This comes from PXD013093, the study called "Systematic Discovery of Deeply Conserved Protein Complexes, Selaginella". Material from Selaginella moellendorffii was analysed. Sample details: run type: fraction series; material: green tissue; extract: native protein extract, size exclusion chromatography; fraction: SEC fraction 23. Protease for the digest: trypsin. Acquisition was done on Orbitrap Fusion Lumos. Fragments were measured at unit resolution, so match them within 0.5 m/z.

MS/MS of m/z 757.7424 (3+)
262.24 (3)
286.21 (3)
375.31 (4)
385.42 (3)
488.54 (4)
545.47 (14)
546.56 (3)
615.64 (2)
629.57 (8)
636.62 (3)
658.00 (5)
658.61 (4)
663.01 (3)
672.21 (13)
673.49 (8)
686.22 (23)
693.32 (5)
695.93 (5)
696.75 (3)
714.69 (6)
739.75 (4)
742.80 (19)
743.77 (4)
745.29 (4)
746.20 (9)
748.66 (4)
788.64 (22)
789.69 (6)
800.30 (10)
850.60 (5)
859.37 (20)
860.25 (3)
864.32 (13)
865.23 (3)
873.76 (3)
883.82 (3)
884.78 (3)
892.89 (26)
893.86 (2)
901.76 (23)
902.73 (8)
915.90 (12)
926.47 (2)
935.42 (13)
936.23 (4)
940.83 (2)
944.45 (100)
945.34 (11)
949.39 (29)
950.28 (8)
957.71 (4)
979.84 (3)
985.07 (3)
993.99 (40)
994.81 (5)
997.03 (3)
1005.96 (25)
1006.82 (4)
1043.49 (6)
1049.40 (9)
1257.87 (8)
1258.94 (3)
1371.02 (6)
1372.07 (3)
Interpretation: ADVVGLW(+31.99)ALHYLLDQGLLSR
Estimated confidence: fairly high
PTMs: dioxidation on W7
Monoisotopic mass: 2270.2059 Da
Intensity explained: 79%
Neutral mass: 2270.205 Da
Order taken from the database: A1-D2, W7-A8, H10-Y11
Peak identities:
262.24 y2
375.31 y3
488.54 y4
545.47 y5
673.49 y6
788.64 y7
901.76 y8
658.00 y11++
714.69 y12++
859.37 y14++
915.90 y15++
944.45 y16++
993.99 y17++
1043.49 y18++
286.21 b3
385.42 b4
957.71 b9
1257.87 b11
629.57 b11++
1371.02 b12
686.22 b12++
742.80 b13++
800.30 b14++
864.32 b15++
892.89 b16++
949.39 b17++
1005.96 b18++
1049.40 b19++
935.42 y16-H2O++
546.56 y5 M+1
789.69 y7 M+1
902.73 y8 M+1
1258.94 b11 M+1
1372.07 b12 M+1